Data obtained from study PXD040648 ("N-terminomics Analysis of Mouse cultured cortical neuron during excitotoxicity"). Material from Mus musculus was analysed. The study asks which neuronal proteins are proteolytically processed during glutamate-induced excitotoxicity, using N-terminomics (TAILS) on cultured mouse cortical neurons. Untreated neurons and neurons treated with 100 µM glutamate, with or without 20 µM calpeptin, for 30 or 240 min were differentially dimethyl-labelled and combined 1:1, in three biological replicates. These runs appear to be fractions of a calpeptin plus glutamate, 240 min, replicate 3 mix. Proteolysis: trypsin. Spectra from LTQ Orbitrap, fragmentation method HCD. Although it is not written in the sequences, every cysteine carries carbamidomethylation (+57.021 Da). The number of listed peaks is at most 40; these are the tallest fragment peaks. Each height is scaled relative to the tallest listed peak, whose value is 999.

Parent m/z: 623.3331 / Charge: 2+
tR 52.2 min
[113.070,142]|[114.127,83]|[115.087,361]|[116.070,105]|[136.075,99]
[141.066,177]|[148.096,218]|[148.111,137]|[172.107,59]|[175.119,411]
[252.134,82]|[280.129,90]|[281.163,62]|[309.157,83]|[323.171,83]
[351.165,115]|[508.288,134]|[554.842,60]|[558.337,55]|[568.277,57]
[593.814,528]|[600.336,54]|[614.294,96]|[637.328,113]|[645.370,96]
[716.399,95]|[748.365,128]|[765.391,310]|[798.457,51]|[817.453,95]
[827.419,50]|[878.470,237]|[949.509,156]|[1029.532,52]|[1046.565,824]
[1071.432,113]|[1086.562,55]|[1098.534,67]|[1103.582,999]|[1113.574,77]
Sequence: [Dimethyl]-NGPALQEAYVR
Match confidence: 90%
Chemical formula: C55H88N16O17
Calculated monoisotopic mass: 1244.6513 Da
Share of listed intensity explained: 61%
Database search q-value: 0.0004
Source protein: Drebrin-like protein (Dbnl, Q62418)
Location: 8-18
Protein's organism: Mus musculus
Explained peaks: [(1103.582, "y10"), (1046.565, "y9"), (175.119, "y1"), (115.087, "a1"), (765.391, "y6"), (878.470, "y7"), (949.509, "y8"), (508.288, "y4"), (748.365, "y6-NH3"), (351.165, "b4-NH3"), (637.328, "y5"), (136.075, "imm Y"), (280.129, "b3-NH3"), (172.107, "a2"), (1086.562, "y10-NH3"), (1029.532, "y9-NH3")]